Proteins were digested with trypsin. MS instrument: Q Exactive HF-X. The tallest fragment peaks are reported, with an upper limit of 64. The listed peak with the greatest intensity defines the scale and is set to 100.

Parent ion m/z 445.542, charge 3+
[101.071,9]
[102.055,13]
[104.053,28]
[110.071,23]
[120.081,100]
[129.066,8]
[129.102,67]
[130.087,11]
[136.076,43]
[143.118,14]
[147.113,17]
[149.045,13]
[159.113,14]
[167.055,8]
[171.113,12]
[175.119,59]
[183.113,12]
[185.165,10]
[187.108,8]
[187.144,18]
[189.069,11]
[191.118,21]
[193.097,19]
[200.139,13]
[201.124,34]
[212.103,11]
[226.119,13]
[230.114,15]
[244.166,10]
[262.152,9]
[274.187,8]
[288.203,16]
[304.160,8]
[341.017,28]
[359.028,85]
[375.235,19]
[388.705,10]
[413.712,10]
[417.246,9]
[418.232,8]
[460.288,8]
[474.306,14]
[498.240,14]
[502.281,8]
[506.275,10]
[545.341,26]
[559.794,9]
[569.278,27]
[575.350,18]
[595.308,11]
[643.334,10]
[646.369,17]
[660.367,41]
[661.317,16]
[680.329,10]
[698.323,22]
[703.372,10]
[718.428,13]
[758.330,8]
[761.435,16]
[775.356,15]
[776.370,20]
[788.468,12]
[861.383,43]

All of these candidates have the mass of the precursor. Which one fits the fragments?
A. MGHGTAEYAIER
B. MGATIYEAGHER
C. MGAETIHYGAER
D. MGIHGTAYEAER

Pick B, MGATIYEAGHER.

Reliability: 99%
Peak assignments:
* 102.055 = imm E
* 104.053 = imm M
* 110.071 = imm H
* 136.076 = imm Y
* 175.119 = y1
* 189.069 = b2
* 212.103 = int. GAT-H2O
* 230.114 = int. GAT
* 304.160 = y2
* 498.240 = y4
* 569.278 = y5
* 698.323 = y6
* 861.383 = y7
Apparently also in the isolation window: FADTNKDAVISR, charge 3, m/z 446.23; its peaks: y2 262.152, y3 375.235, y4 474.306, y5 545.341, y6 660.367